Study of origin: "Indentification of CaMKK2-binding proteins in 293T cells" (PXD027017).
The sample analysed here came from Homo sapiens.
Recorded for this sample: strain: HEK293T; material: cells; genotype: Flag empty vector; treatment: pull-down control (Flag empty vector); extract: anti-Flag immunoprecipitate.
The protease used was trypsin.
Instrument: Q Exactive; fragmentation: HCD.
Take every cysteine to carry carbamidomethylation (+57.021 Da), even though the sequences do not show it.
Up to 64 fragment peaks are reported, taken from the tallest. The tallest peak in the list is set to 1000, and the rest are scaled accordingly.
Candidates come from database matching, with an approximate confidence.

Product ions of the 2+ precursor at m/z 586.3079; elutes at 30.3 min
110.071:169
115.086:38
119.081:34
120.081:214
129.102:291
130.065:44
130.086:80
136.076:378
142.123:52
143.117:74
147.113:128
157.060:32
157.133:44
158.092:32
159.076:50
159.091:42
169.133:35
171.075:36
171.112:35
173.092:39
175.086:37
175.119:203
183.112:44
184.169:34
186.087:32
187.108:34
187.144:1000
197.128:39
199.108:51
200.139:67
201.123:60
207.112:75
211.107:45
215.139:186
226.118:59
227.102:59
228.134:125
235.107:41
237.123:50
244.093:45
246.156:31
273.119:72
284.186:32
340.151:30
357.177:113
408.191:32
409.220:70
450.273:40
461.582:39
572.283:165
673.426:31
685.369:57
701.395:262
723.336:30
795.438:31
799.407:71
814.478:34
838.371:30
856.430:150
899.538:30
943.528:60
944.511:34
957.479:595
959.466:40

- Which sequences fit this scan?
  TITGNIYYAR
Chance of being right: 0.99
Alternative assignments: -

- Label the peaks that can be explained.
  175.119 = y1, 246.156 = y2, 409.220 = y3, 572.283 = y4, 685.369 = y5, 799.407 = y6, 856.430 = y7, 957.479 = y8, 215.139 = b2, 158.092 = y1-17, 197.128 = b2-18, 187.144 = a2, 159.076 = internal TG, 200.139 = internal NI-28, 207.112 = internal YA-28, 228.134 = internal NI, 235.107 = internal YA, 273.119 = internal TGN, 136.076 = Imm-Y

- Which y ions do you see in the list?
  y1, y2, y3, y4, y5, y6, y7 and y8.